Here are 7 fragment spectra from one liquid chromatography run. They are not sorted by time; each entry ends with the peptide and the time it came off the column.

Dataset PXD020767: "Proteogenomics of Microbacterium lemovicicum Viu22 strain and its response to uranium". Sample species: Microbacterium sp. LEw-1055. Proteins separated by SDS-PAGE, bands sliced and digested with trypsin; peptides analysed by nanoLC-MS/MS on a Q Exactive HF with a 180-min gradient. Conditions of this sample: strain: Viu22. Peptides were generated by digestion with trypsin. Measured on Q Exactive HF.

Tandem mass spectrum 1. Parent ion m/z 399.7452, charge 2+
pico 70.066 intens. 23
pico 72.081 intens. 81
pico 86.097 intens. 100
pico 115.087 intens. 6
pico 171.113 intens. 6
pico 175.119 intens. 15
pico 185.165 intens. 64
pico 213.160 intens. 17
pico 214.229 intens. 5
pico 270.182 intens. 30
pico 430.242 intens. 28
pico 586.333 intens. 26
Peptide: VIGVPTGR
Match confidence: almost certain
Alternatives: none found
Interpreted peaks:
Imm-P	70.066
Imm-V	72.081
Imm-L/I	86.097
internal IG	171.113
y1	175.119
a2	185.165
b2	213.160
b3	270.182
y4	430.242
y6	586.333
RT: 39.1 min

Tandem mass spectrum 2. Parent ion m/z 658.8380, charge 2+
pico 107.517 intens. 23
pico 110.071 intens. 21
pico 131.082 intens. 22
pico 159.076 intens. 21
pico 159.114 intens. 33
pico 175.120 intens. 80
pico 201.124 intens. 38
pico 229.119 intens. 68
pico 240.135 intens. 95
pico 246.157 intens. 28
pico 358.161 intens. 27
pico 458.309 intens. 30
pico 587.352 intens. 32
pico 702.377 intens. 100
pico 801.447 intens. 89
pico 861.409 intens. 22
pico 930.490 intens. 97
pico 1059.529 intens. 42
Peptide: ASVEEVDEVIAR
Match confidence: almost certain
Alternatives: none found
Interpreted peaks:
a2	131.082
b2	159.076
y1	175.120
internal VE-28	201.124
internal VE	229.119
b3-18	240.135
y2	246.157
internal VEE	358.161
y4	458.309
y5	587.352
y6	702.377
y7	801.447
y8	930.490
y9	1059.529
RT: 66.0 min

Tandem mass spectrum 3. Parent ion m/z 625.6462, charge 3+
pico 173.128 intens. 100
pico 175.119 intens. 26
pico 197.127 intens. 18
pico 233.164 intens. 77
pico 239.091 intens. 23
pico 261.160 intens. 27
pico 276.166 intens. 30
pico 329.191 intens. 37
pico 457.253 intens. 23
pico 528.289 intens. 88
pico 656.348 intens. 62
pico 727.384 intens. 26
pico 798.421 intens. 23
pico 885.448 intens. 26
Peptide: FLAELEASESAAQAQGPR
Match confidence: almost certain
Alternatives: none found
Interpreted peaks:
y1	175.119
a2	233.164
b2	261.160
y3	329.191
y4	457.253
y5	528.289
y6	656.348
y7	727.384
y8	798.421
y9	885.448
RT: 75.4 min

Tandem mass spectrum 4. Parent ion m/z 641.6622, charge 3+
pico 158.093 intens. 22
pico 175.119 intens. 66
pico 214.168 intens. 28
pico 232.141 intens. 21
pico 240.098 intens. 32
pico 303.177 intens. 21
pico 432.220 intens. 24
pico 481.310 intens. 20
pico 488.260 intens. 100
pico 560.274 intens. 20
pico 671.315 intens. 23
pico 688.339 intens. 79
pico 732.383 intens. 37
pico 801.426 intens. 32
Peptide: RPYAPFTTSTLQQEAGR
Match confidence: almost certain
Alternatives: none found
Interpreted peaks:
y1-17	158.093
y1	175.119
y2	232.141
y3	303.177
y4	432.220
b4	488.260
y5	560.274
y6-17	671.315
y6	688.339
b6	732.383
y7	801.426
RT: 59.9 min

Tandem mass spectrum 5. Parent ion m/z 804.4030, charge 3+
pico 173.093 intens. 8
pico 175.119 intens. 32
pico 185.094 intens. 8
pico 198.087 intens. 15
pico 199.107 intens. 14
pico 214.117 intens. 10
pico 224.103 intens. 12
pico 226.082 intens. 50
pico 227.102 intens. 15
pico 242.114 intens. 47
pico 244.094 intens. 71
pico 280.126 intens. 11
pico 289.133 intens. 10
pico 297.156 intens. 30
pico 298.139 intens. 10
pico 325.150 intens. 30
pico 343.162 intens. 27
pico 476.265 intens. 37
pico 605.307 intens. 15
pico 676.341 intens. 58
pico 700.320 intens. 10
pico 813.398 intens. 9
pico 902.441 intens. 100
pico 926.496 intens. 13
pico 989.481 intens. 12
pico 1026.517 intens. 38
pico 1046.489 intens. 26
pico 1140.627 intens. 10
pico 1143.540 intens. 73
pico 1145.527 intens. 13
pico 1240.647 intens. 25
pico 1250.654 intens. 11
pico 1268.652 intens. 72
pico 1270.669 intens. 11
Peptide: ENVLLGREDLEPGSPEAEAVMR
Match confidence: almost certain
Alternatives: none found
Interpreted peaks:
y1	175.119
internal SP	185.094
internal EP-28	199.107
internal NV	214.117
internal PGS-18	224.103
b2-18	226.082
internal EP	227.102
internal PGS	242.114
b2	244.094
y2-17	289.133
internal PEA	298.139
b3-18	325.150
b3	343.162
y4	476.265
y5	605.307
y6	676.341
y8	902.441
y9	989.481
b9	1026.517
y10	1046.489
y11	1143.540
a11	1240.647
b11-18	1250.654
b11	1268.652
RT: 80.2 min

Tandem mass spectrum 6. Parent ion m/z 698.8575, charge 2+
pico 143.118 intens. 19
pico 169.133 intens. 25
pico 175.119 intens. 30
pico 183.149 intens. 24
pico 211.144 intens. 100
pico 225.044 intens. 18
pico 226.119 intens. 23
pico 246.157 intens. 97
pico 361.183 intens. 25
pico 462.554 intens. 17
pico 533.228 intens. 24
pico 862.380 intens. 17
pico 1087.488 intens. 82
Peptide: IPVPQTLDGDDAR
Match confidence: almost certain
Alternatives: none found
Interpreted peaks:
y1	175.119
a2	183.149
b2	211.144
internal PQ	226.119
y2	246.157
y3	361.183
y5	533.228
y8	862.380
y10	1087.488
RT: 59.2 min

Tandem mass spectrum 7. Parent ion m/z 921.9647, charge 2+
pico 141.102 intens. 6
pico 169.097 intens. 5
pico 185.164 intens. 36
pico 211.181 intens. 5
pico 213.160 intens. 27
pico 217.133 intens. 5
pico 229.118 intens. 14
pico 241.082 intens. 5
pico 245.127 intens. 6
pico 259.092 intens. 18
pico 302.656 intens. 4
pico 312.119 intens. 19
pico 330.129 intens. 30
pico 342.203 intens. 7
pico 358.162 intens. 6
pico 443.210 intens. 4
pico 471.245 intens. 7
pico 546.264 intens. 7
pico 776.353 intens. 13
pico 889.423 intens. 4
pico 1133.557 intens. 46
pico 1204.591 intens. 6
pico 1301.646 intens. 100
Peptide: LVEEAPAPFLTEEQNR
Match confidence: almost certain
Alternatives: none found
Interpreted peaks:
internal AP-28	141.102
internal AP	169.097
a2	185.164
b2	213.160
internal PF-28	217.133
internal VE	229.118
internal EE-18	241.082
internal PF	245.127
internal EE	259.092
internal EEA-18	312.119
internal EEA	330.129
b3	342.203
internal VEE	358.162
b4	471.245
y4	546.264
y6	776.353
y9	1133.557
y10	1204.591
y11	1301.646
RT: 78.6 min